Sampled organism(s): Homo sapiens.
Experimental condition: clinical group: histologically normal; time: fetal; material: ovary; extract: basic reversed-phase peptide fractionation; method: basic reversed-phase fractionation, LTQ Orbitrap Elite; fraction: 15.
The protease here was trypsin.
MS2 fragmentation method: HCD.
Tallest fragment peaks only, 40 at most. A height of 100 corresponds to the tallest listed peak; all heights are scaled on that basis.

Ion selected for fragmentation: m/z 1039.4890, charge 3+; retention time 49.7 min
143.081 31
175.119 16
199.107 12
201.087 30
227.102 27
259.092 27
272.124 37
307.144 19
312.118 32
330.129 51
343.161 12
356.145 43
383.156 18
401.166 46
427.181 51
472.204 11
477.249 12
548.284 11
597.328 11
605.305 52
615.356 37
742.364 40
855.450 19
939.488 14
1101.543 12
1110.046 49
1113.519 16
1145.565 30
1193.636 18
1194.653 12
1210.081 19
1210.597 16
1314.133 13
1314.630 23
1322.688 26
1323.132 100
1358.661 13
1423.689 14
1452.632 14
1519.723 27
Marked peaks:
307.144,y2 +C(+57.02)K
477.249,y4 +GI
548.284,y5 +A
605.305,y6 +G
742.364,y7 +H
855.450,y8 +L
1193.636,y11 +PQL
597.328,y11++
1322.688,y12 +E
939.488,y18++
1110.046,y21++ +PED
1145.565,y22++ +A
1210.081,y23++ +E
1323.132,y25++ +PE
1358.661,y26++ +A
143.081,b2 +AA
272.124,b3 +E
401.166,b4 +E
472.204,b5 +A
1101.543,y21-NH3++
1314.133,y25-H2O++
1314.630,y25-NH3++
383.156,b4-H2O
199.107,PE-CO internal
201.087,AE internal
227.102,PE internal
259.092,EE internal
312.118,AEE-H2O internal
330.129,AEE internal
356.145,PEE internal
427.181,EEAP internal
Peptide call: AAEEAPEEAPEDAARAADEPQLLHGAGIC(+57.02)K (99%)
Calculated monoisotopic mass: 3115.4517 Da; Mass error: -2.1 ppm; Cleavages seen: 16 of 29; Species: Homo sapiens